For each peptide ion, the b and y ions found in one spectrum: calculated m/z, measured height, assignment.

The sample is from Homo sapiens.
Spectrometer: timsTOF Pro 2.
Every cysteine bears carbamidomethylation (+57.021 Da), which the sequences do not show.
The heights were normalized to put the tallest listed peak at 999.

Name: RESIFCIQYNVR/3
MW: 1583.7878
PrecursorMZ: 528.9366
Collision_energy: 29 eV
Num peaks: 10
276.150 809 y4++
373.183 683 b3
388.230 619 y3
486.267 822 b4
551.294 999 y4
633.336 632 b5
679.352 594 y5
792.436 139 y6
793.366 291 b6
952.467 405 y7

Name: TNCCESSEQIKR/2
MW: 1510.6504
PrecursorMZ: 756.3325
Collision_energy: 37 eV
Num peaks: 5
303.214 624 y2
544.357 999 y4
673.399 833 y5
1096.367 603 b9
1136.536 229 y9

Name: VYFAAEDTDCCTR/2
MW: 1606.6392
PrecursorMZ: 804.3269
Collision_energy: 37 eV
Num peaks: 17
263.139 850 b2
276.167 404 y2
410.207 387 b3
436.197 226 y3
481.245 999 b4
552.282 184 b5
596.228 369 y4
681.324 161 b6
711.255 291 y5
796.351 71 b7
812.303 309 y6
927.329 315 y7
1012.426 161 b9
1056.372 422 y8
1127.409 518 y9
1198.446 547 y10
1345.515 119 y11

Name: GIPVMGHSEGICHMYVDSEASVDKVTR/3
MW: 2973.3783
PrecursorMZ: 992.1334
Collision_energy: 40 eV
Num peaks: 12
367.234 529 b4
498.274 617 b5
503.330 294 y4
603.802 529 y11++
753.836 382 b14++
884.902 353 b16++
1050.453 426 b19++
1078.535 426 b11
1091.569 867 y10
1206.596 999 y11
1239.063 382 y22++
1305.664 881 y12

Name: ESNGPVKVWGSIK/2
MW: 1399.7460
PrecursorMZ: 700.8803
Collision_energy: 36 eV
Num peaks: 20
260.197 373 y2
331.125 380 b3
388.146 119 b4
404.250 619 y4
485.199 166 b5
584.267 159 b6
590.330 793 y5
689.398 428 y6
712.362 230 b7
811.431 293 b8
817.493 999 y7
916.561 420 y8
997.510 341 b9
1013.614 341 y9
1054.532 285 b10
1070.636 761 y10
1141.564 166 b11
1184.679 166 y11
1254.648 380 b12
1271.711 87 y12

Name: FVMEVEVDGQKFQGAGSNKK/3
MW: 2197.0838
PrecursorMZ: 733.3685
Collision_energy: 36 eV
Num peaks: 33
247.144 516 b2
275.208 215 y2
378.185 305 b3
389.251 45 y3
468.749 231 y9++
476.283 87 y4
507.227 343 b4
532.796 173 y10++
533.304 219 y5
596.825 103 y11++
604.341 227 y6
606.296 409 b5
625.336 627 y12++
661.363 248 y7
682.849 363 y13++
705.342 145 b12++
732.384 384 y14++
735.338 103 b6
789.421 339 y8
796.905 198 y15++
834.407 235 b7
846.439 165 y16++
910.961 417 y17++
936.490 252 y9
949.434 227 b8
976.481 999 y18++
1026.015 565 y19++
1026.496 252 b19++
1064.585 107 y10
1249.665 107 y12
1364.692 41 y13
1463.760 182 y14
1592.803 91 y15

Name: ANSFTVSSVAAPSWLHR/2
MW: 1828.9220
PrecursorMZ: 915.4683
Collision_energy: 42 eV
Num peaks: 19
273.119 539 b3
312.178 470 y2
420.188 108 b4
425.262 558 y3
521.235 548 b5
611.341 108 y4
620.304 215 b6
698.373 558 y5
707.336 617 b7
795.426 999 y6
866.463 392 y7
893.436 108 b9
937.500 431 y8
1035.510 118 b11
1036.569 264 y9
1123.601 539 y10
1210.633 960 y11
1309.701 206 y12
1410.749 470 y13